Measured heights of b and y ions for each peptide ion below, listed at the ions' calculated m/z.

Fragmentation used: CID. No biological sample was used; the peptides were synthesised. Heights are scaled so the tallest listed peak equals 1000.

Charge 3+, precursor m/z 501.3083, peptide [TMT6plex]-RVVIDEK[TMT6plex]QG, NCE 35
406.763 1000 = b5++; 690.398 290 = y4; 471.285 130 = b6++; 561.356 90 = y3; 649.913 70 = b7++;
805.425 40 = y5; 812.519 40 = b5; 292.708 30 = b3++; 349.250 30 = b4++; 584.408 30 = b3;
193.639 20 = b1++; 243.174 20 = b2++; 386.271 20 = b1; 459.758 20 = y6++; 485.340 20 = b2;
558.827 20 = y8++; 403.216 10 = y5++; 697.492 10 = b4; 918.509 10 = y6

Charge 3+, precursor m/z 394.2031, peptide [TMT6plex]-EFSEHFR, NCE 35
322.187 1000 = y2; 459.246 900 = y3; 230.127 890 = y3++; 722.356 480 = b4; 506.281 450 = b2;
359.213 430 = b1; 430.211 430 = b5++; 593.313 360 = b3; 411.698 230 = y6++; 175.119 210 = y1;
588.289 190 = y4; 338.164 130 = y5++; 503.745 120 = b6++; 675.321 50 = y5; 294.648 30 = y4++;
822.389 10 = y6; 859.415 10 = b5

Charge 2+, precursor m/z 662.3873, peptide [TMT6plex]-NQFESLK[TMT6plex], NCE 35
576.392 1000 = y3; 748.383 890 = b4; 852.503 810 = y5; 376.276 630 = y1; 472.272 520 = b2;
705.434 510 = y4; 835.415 410 = b5; 344.213 390 = b1; 619.340 390 = b3; 948.499 360 = b6;
980.561 320 = y6; 489.360 270 = y2; 490.784 50 = y6++

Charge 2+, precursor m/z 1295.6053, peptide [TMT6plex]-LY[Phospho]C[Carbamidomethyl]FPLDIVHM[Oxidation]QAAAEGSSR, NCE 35
1218.547 1000 = b7; 1372.664 510 = y13; 1259.580 460 = y12; 1430.699 310 = b9; 1160.511 300 = y11;
893.383 220 = b4; 1331.631 190 = b8; 1023.452 180 = y10; 1103.520 170 = b6; 1567.758 160 = b10;
1208.549 130 = b19++; 1487.691 130 = y14; 1697.828 130 = y16; 606.284 110 = y6; 677.321 110 = y7;
876.417 100 = y9; 748.358 90 = y8; 1124.482 90 = y19++; 406.204 70 = y4; 1093.007 60 = b16++;
1984.926 60 = b14; 535.247 50 = y5; 957.448 50 = b13++; 992.967 50 = b14++; 1121.517 40 = b17++;
1165.033 40 = b18++; 1714.794 40 = b11; 746.315 30 = b3; 800.891 30 = y15++; 849.417 30 = y16++;
1600.775 30 = y15; 1842.852 30 = b12; 1844.896 30 = y17; 1913.889 30 = b13; 586.284 20 = b2;
686.836 20 = y13++; 921.930 20 = b12++; 990.436 20 = b5; 1028.485 20 = b15++; 512.230 10 = y10++

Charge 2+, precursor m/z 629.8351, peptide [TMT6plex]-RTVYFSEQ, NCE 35
556.801 1000 = b7++; 492.279 310 = b6++; 1112.594 270 = b7; 448.763 230 = b5++; 896.519 210 = b5;
749.451 180 = b4; 586.387 150 = b3; 983.551 110 = b6; 375.229 90 = b4++; 510.219 70 = y4;
386.271 60 = b1; 363.151 50 = y3; 673.283 40 = y5; 487.319 30 = b2; 276.119 20 = y2;
772.351 10 = y6; 873.399 10 = y7

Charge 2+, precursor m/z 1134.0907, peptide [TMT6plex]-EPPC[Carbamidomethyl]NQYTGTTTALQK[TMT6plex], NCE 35
955.451 1000 = b6; 1908.969 80 = y15; 1048.620 60 = y8; 1149.668 50 = y9; 1312.731 40 = y10;
359.213 30 = b1; 504.334 30 = y2; 617.418 30 = y3; 890.551 30 = y6; 376.276 20 = y1;
688.456 20 = y4; 789.503 20 = y5; 906.462 20 = y14++; 991.599 20 = y7; 1219.562 20 = b8;
1763.847 20 = b14; 1891.906 20 = b15; 827.392 10 = b5; 1118.514 10 = b7; 1377.631 10 = b10;
1440.790 10 = y11; 1554.833 10 = y12; 1650.763 10 = b13; 1811.916 10 = y14

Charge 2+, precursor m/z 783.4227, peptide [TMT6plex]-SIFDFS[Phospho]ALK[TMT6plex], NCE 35
692.382 1000 = b4; 560.397 380 = y3; 376.276 360 = y1; 874.464 240 = y5; 839.450 160 = b5;
489.360 150 = y2; 1190.570 140 = b8; 430.286 120 = b2; 727.395 110 = y4; 577.355 100 = b3;
317.202 80 = b1; 1136.559 70 = y7; 989.491 40 = y6; 1249.643 30 = y8; 625.325 20 = y8++;
1077.486 10 = b7

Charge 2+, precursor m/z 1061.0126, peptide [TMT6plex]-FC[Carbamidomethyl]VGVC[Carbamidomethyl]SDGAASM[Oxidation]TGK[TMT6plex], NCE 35
1154.517 1000 = b8; 967.508 570 = y8; 792.428 200 = b5; 636.338 150 = b3; 952.458 150 = b6;
537.269 130 = b2; 693.359 130 = b4; 1039.490 110 = b7; 1485.688 110 = y13; 1282.576 100 = b10;
1329.598 100 = y11; 1353.613 100 = b11; 433.297 80 = y2; 534.345 70 = y3; 1169.567 70 = y10;
377.239 60 = b1; 768.412 60 = y5; 839.449 60 = y6; 376.276 50 = y1; 1440.645 50 = b12;
1745.749 50 = b15; 1584.756 40 = y14; 1744.786 40 = y15; 681.380 30 = y4; 1211.539 30 = b9;
872.897 20 = y15++; 910.487 20 = y7; 1082.535 20 = y9; 1428.666 20 = y12; 1587.680 20 = b13;
1688.728 20 = b14

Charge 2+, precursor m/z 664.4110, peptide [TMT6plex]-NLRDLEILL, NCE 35
598.864 1000 = b8++; 485.780 670 = b6++; 542.322 590 = b7++; 364.716 260 = b4++; 1083.636 190 = b7;
970.552 150 = b6; 728.425 130 = b4; 421.258 40 = b5++; 245.186 30 = y2; 344.213 30 = b1;
600.397 30 = y5; 984.609 30 = y8; 1196.720 30 = b8; 457.297 20 = b2; 613.398 20 = b3;
841.509 20 = b5; 871.525 20 = y7